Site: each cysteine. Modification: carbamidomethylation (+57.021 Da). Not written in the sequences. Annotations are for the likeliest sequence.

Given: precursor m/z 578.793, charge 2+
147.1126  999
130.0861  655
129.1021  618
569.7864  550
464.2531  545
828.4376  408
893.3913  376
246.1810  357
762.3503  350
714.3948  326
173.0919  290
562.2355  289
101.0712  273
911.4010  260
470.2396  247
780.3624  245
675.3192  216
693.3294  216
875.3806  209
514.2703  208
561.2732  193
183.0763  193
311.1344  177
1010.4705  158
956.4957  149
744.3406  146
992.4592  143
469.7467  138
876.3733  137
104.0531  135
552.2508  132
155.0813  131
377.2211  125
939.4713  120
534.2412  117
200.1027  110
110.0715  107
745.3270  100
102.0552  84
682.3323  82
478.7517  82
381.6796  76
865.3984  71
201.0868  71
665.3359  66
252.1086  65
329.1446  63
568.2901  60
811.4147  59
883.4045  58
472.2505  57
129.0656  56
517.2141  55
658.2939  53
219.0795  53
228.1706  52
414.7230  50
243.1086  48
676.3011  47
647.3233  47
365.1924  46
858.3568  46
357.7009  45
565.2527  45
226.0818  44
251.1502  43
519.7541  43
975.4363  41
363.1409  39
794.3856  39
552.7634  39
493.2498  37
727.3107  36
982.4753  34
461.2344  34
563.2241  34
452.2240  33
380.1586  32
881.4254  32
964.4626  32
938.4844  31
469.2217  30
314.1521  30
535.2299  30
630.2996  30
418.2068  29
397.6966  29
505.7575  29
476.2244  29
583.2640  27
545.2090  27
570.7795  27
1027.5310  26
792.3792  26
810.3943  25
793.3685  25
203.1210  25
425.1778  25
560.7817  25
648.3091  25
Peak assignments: {"147.1126": "y1 +K", "246.1810": "y2 +V", "377.2211": "y3 +M", "464.2531": "y4 +S", "714.3948": "y6 +HI", "357.7009": "y6 2+", "828.4376": "y7 +N", "414.7230": "y7 2+", "956.4957": "y8 +Q", "478.7517": "y8 2+", "1027.5310": "y9 +A", "514.2703": "y9 2+", "201.0868": "b2 +EA", "329.1446": "b3 +Q", "693.3294": "b6 +NHI", "780.3624": "b7 +S", "911.4010": "b8 +M", "1010.4705": "b9 +V", "129.1021": "y1-H2O", "130.0861": "y1-NH3", "228.1706": "y2-H2O", "811.4147": "y7-NH3", "938.4844": "y8-H2O", "939.4713": "y8-NH3", "469.7467": "y8-H2O 2+", "470.2396": "y8-NH3 2+", "505.7575": "y9-NH3 2+", "183.0763": "b2-H2O", "311.1344": "b3-H2O", "425.1778": "b4-H2O", "562.2355": "b5-H2O", "563.2241": "b5-NH3", "675.3192": "b6-H2O", "676.3011": "b6-NH3", "762.3503": "b7-H2O", "381.6796": "b7-H2O 2+", "893.3913": "b8-H2O", "992.4592": "b9-H2O", "102.0552": "a1", "173.0919": "a2", "665.3359": "a6", "883.4045": "a8", "982.4753": "a9", "569.7864": "p-H2O 2+", "200.1027": "int(AQ)", "219.0795": "int(SM)", "243.1086": "int(QN)", "251.1502": "int(HI)", "252.1086": "int(NH)", "365.1924": "int(NHI)", "452.2240": "int(NHIS)", "469.2217": "int(HISM)", "493.2498": "int(QNHI)", "101.0712": "Q immonium", "104.0531": "M immonium", "110.0715": "H immonium"}
Matches: {"EAQNHISMVK": "confident, 99%"}
Elemental formula: C48H81N15O16S; Calculated mass: 1155.5706 Da; Backbone bonds with an ion: 8 of 9; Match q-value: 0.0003; Precursor neutral mass: 1155.571 Da

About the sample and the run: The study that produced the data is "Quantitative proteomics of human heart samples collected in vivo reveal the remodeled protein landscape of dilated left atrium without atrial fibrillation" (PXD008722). Material from Homo sapiens was analysed. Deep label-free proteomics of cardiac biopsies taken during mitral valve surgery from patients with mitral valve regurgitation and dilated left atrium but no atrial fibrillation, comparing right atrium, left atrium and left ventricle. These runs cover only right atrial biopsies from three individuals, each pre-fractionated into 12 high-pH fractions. Experimental condition: material: right atrium biopsy; clinical group: mitral valve regurgitation; fraction: 11. The digest was prepared with trypsin. MS instrument: Q Exactive | fragmentation: HCD.